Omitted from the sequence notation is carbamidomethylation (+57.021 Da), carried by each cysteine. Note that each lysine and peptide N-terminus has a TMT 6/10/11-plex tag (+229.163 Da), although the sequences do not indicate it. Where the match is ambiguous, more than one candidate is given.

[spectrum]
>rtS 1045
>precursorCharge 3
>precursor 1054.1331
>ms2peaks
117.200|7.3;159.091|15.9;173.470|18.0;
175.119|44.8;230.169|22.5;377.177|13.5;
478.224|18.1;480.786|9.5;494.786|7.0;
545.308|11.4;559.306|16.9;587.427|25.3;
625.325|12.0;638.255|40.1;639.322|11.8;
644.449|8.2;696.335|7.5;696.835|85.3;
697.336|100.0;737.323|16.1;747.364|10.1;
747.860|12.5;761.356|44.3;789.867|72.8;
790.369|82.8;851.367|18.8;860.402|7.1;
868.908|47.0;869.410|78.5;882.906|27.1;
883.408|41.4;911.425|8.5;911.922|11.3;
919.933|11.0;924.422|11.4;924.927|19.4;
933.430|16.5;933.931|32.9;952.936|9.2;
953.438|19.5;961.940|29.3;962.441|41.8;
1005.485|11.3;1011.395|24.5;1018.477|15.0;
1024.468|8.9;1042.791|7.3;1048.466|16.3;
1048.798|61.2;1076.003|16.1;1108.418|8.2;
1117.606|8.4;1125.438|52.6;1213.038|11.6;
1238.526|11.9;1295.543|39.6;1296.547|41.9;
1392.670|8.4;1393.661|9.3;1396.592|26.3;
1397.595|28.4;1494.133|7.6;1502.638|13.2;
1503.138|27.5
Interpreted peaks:
m/z 175.119: y1 +R
m/z 377.177: y3 +SD
m/z 478.224: y4 +T
m/z 638.255: y5 +C
m/z 737.323: y6 +V
m/z 851.367: y7 +N
m/z 1011.395: y8 +C
m/z 1125.438: y9 +N
m/z 1238.526: y10 +I
m/z 1295.543: y11 +G
m/z 1396.592: y12 +T
m/z 587.427: b1 +K
m/z 644.449: b2 +G
m/z 494.786: b5(2+) +PSC
m/z 1117.606: b6 +E
m/z 559.306: b6(2+)
m/z 639.322: b7(2+) +C
m/z 1392.670: b8 +D
m/z 696.835: b8(2+)
m/z 761.356: b9(2+) +E
m/z 789.867: b10(2+) +G
m/z 882.906: b11(2+) +W
m/z 933.430: b12(2+) +T
m/z 961.940: b13(2+) +G
m/z 1018.477: b14(2+) +I
m/z 1108.418: y9-NH3
m/z 924.422: b12-H2O(2+)
m/z 952.936: b13-H2O(2+)
m/z 1048.466: p-NH3(3+)
m/z 159.091: immonium W
m/z 230.169: intact tag
m/z 697.336: b8(2+) M+1
m/z 790.369: b10(2+) M+1
m/z 883.408: b11(2+) M+1
m/z 924.927: b12-H2O(2+) M+1
m/z 933.931: b12(2+) M+1
m/z 953.438: b13-H2O(2+) M+1
m/z 962.441: b13(2+) M+1
m/z 1296.547: y11 M+1
m/z 1393.661: b8 M+1
m/z 1397.595: y12 M+1
Putative peptide: KGPSCECDEGWTGINCNVCTSDR (firm)
Modified residues: only the fixed ones
Molecular formula: C121[13C]8H204N36[15N]2O46S4
Precursor mass error: -3.5 ppm
Matched intensity: 74%
Cleavages seen: 19 of 22
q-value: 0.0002
Protein's organism: Chaetomium thermophilum
Measured neutral mass: 3159.377 Da

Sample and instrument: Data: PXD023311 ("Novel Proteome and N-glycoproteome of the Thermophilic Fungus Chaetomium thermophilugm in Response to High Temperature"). Species: Thermochaetoides thermophila. Experimental condition: strain: CGMCC 3.17990; material: mycelium; medium: CCM medium; time: 3 days growth; temperature: 30, 50 and 55 °C mixed in one TMT set; fraction: 10. Digestion: trypsin. The mass spectrometer used was Q Exactive Plus, with HCD as the fragmentation method.